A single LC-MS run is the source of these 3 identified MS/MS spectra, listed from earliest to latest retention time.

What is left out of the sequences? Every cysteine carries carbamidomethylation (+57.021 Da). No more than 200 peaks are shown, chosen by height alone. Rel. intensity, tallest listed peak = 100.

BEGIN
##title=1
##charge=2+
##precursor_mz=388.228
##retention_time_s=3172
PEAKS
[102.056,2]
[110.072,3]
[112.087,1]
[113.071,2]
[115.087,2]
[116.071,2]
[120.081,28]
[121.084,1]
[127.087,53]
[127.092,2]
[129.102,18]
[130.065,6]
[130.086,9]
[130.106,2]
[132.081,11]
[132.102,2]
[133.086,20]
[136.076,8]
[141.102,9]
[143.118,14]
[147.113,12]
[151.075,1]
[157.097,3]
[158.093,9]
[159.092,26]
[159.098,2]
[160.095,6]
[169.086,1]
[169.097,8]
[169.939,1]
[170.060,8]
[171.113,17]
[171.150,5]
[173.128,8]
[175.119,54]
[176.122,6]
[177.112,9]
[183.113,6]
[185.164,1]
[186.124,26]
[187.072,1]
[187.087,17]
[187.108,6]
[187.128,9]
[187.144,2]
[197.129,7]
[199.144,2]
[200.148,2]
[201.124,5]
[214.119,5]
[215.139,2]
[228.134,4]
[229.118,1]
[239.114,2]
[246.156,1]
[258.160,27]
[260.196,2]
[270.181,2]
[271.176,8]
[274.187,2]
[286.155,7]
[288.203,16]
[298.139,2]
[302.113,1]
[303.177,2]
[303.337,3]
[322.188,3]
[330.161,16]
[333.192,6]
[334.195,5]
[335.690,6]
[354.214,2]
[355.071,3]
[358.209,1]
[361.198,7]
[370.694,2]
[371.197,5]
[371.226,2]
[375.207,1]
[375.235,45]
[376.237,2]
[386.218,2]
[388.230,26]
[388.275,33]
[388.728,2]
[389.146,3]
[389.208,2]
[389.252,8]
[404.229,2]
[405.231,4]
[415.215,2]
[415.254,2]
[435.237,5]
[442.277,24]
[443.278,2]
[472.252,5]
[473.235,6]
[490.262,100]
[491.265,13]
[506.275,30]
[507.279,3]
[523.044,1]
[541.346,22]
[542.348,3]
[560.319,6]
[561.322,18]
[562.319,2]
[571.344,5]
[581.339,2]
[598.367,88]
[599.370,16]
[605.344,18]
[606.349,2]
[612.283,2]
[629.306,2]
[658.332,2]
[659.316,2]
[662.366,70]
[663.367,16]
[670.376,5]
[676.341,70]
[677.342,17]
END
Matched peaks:
- 175.119: y1
- 288.203: y2
- 435.237: y3
- 506.275: y4
- 605.344: y5
- 303.177: y5++
- 662.366: y6
- 171.113: b2
- 270.181: b3
- 158.093: y1-NH3
- 271.176: y2-NH3
- 442.277: y4-CH4SO
- 541.346: y5-CH4SO
- 598.367: y6-CH4SO
- 143.118: a2
- 388.230: precursor++
- 228.134: int(GVA)
- 112.087: imm(R-NH3)
- 176.122: y1 isotope
- 443.278: y4-CH4SO isotope
- 507.279: y4 isotope
- 542.348: y5-CH4SO isotope
- 599.370: y6-CH4SO isotope
- 606.349: y5 isotope
- 663.367: y6 isotope
Top candidate: IGVAM(ox)LR
Estimated probability: 98%
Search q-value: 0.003

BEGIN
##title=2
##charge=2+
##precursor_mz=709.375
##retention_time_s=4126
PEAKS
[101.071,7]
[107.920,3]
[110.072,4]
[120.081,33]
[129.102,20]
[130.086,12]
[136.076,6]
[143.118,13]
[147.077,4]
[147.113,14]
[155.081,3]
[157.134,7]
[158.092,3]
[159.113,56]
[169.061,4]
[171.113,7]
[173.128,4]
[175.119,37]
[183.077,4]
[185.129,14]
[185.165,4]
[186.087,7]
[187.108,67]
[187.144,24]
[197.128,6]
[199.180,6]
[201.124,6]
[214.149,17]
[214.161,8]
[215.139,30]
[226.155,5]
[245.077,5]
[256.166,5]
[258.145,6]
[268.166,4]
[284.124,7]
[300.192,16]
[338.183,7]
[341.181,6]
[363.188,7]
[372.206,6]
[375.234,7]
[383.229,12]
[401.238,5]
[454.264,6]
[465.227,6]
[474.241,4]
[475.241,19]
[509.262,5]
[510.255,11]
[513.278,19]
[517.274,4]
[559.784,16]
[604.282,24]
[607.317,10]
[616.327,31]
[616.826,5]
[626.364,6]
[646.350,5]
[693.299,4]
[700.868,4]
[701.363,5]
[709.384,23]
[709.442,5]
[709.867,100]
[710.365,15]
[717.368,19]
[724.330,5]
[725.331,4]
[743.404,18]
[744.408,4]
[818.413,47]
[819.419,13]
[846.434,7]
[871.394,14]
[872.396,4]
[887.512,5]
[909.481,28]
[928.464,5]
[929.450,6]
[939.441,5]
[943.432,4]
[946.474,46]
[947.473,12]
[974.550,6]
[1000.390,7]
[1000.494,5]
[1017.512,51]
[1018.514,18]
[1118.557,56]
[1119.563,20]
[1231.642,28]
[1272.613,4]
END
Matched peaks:
- 175.119: y1
- 338.183: y2
- 475.241: y3
- 604.282: y4
- 717.368: y5
- 818.413: y6
- 946.474: y7
- 1017.512: y8
- 509.262: y8++
- 1118.557: y9
- 559.784: y9++
- 1231.642: y10
- 616.327: y10++
- 187.108: b2
- 300.192: b3
- 401.238: b4
- 158.092: y1-NH3
- 928.464: y7-H2O
- 929.450: y7-NH3
- 465.227: y7-NH3++
- 1000.494: y8-NH3
- 607.317: y10-H2O++
- 383.229: b4-H2O
- 454.264: b5-H2O
- 159.113: a2
- 700.868: precursor-NH3++
- 187.144: int(LT-CO)
- 197.128: int(LT-H2O)
- 215.139: int(LT)
- 101.071: imm(Q)
- 110.072: imm(H)
- 136.076: imm(Y)
- 616.826: y10++ isotope
- 701.363: precursor-NH3++ isotope
- 819.419: y6 isotope
- 947.473: y7 isotope
- 1018.514: y8 isotope
- 1119.563: y9 isotope
Top candidate: SVLTAQTIEHYR
Estimated probability: 99%
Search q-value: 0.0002

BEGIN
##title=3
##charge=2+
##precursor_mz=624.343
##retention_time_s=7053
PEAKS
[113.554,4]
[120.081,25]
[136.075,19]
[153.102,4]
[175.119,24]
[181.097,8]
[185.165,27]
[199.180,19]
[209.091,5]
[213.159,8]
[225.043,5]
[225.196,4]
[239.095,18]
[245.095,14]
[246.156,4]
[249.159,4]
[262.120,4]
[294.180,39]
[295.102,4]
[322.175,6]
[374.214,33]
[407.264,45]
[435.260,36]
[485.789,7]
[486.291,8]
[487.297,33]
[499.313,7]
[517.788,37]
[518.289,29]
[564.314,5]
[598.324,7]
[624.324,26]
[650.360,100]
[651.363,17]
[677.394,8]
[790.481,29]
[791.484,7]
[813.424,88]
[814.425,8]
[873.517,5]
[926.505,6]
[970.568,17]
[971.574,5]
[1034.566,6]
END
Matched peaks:
- 175.119: y1
- 246.156: y2
- 374.214: y4
- 487.297: y5
- 650.360: y6
- 813.424: y7
- 926.505: y8
- 209.091: b2
- 322.175: b3
- 435.260: b4
- 598.324: b5
- 181.097: a2
- 294.180: a3
- 407.264: a4
- 136.075: imm(Y)
- 651.363: y6 isotope
- 814.425: y7 isotope
Top candidate: (pyro)-QPLLYYLGAAR
Estimated probability: 99%
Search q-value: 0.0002

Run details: Digestion protease: trypsin. Spectrometer: Q Exactive HF.